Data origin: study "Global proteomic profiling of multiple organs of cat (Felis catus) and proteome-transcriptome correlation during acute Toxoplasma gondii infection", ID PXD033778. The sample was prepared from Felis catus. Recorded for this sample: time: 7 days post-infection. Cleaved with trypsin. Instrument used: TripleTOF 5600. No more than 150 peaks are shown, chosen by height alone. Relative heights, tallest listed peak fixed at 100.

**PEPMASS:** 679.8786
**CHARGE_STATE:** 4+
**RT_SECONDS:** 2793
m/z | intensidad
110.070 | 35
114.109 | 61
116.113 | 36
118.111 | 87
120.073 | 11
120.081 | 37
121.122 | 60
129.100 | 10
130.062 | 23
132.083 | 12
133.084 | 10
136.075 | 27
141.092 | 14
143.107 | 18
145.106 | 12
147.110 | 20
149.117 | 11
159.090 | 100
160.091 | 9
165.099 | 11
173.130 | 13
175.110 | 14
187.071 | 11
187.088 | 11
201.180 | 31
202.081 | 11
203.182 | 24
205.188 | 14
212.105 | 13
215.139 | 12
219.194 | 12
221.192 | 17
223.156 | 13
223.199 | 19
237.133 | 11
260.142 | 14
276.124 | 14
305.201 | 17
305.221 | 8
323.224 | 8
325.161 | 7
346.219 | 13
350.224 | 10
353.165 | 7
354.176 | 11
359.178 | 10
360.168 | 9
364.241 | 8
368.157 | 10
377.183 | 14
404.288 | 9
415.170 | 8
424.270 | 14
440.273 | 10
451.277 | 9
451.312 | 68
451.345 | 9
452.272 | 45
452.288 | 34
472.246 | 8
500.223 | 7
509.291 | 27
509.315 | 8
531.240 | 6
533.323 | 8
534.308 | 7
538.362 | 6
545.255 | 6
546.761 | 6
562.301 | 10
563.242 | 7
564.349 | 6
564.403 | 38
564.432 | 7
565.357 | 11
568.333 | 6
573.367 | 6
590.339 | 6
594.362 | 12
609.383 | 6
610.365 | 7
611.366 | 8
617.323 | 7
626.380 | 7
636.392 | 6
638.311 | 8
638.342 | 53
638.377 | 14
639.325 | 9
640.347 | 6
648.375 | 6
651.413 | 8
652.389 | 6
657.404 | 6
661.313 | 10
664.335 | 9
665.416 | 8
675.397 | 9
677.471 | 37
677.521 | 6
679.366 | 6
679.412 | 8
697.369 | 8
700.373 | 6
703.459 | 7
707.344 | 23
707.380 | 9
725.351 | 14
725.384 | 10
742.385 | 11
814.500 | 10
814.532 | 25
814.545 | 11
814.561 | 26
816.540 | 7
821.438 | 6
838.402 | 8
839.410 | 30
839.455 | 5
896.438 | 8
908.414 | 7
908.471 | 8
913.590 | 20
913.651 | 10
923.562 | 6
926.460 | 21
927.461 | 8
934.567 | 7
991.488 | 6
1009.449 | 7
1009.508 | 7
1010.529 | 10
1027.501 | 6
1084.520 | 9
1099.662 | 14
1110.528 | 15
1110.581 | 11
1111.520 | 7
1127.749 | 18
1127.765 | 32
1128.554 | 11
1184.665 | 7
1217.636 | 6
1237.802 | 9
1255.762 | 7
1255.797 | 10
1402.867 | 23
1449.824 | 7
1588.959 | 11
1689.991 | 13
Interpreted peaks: [(451.312, "y1 +K(+304.21)"), (564.403, "y2 +L"), (814.545, "y4 +HL"), (1127.749, "y7 +TLV"), (1255.797, "y8 +Q"), (1402.867, "y9 +F"), (1588.959, "y10 +W"), (1689.991, "y11 +T"), (452.288, "b1 +(+304.21)-F"), (638.342, "b3 +GE"), (725.384, "b4 +S"), (839.410, "b5 +N"), (926.460, "b6 +S"), (1027.501, "b7 +T"), (1128.554, "b8 +T"), (1237.802, "y8-H2O"), (707.380, "b4-H2O"), (1009.508, "b7-H2O"), (1110.528, "b8-H2O"), (377.183, "internal FQT"), (110.070, "immonium H"), (159.090, "immonium W"), (114.109, "reporter"), (116.113, "reporter"), (118.111, "reporter"), (121.122, "reporter"), (927.461, "b6 isotope")]
Call: (+304.21)-FGESNSTTWFQTLVHLLK(+304.21)
Assignment confidence: 0.99
Competing matches: n/a
PTMs: an iTRAQ 8-plex tag on the N-terminus and an iTRAQ 8-plex tag on K18
Formula: C112[13C]14H194N30[15N]2O34
Monoisotopic mass: 2715.4846 Da
Mass error: +0.3 ppm
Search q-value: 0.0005
Source protein: Solute carrier family 36 member 1 (SLC36A1, A0ABI7ZTG2)
Measured neutral mass: 2715.485 Da